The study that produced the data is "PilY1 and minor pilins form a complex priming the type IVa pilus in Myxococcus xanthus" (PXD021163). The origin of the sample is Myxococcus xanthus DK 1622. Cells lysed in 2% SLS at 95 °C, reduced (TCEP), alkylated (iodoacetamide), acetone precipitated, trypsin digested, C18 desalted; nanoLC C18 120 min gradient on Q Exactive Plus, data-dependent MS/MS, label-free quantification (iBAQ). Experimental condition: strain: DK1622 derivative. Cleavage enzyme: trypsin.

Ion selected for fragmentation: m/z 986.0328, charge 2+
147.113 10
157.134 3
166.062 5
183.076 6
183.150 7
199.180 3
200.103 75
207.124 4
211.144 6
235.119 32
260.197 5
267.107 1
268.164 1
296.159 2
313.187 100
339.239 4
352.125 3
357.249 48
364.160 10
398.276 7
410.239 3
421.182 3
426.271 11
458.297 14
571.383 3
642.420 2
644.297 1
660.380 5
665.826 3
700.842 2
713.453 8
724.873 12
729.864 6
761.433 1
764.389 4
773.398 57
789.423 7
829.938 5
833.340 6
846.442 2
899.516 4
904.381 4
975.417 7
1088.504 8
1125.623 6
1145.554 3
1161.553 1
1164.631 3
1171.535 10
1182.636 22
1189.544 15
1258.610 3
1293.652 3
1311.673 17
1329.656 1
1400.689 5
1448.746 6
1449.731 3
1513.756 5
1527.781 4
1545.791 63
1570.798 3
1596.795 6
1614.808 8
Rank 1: AQLIPHEGPEADAALTPLK, near certain
Modifications: none
Calculated monoisotopic mass: 1970.0473 Da
Error: +1.9 ppm
Explained intensity: 87%
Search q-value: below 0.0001
Source protein: Methyltransferase, RsmB/NOP family (MXAN_2578, Q1D976)
Species: Myxococcus xanthus
Observed mass: 1970.051 Da
Residues whose order the peaks leave open: A1-Q2, P9-E10, A11-D12
Peak assignments:
147.113 10 y1
157.134 3 ?
166.062 5 ?
183.076 6 b2-NH3
183.150 7 internal IP-CO
199.180 3 ?
200.103 75 b2
207.124 4 internal PH-CO
211.144 6 internal IP
235.119 32 internal PH
260.197 5 y2
267.107 1 internal HE
268.164 1 ?
296.159 2 b3-NH3
313.187 100 b3
339.239 4 y3-H2O
352.125 3 ?
357.249 48 y3
364.160 10 internal PHE
398.276 7 a4
410.239 3 ?
421.182 3 internal PHEG
426.271 11 b4
458.297 14 y4
571.383 3 y5
642.420 2 y6
644.297 1 ?
660.380 5 b6
665.826 3 ?
700.842 2 b14++
713.453 8 y7
724.873 12 y14++
729.864 6 ?
761.433 1 a7
764.389 4 y15-H2O++
773.398 57 y15++
789.423 7 b7
829.938 5 y16++
833.340 6 ?
846.442 2 b8
899.516 4 y9
904.381 4 ?
975.417 7 ?
1088.504 8 ?
1125.623 6 y11
1145.554 3 ?
1161.553 1 ?
1164.631 3 y12-H2O
1171.535 10 ?
1182.636 22 y12
1189.544 15 ?
1258.610 3 b12
1293.652 3 y13-H2O
1311.673 17 y13
1329.656 1 b13
1400.689 5 b14
1448.746 6 y14
1449.731 3 ?
1513.756 5 b15
1527.781 4 y15-H2O
1545.791 63 y15
1570.798 3 ?
1596.795 6 b16-H2O
1614.808 8 b16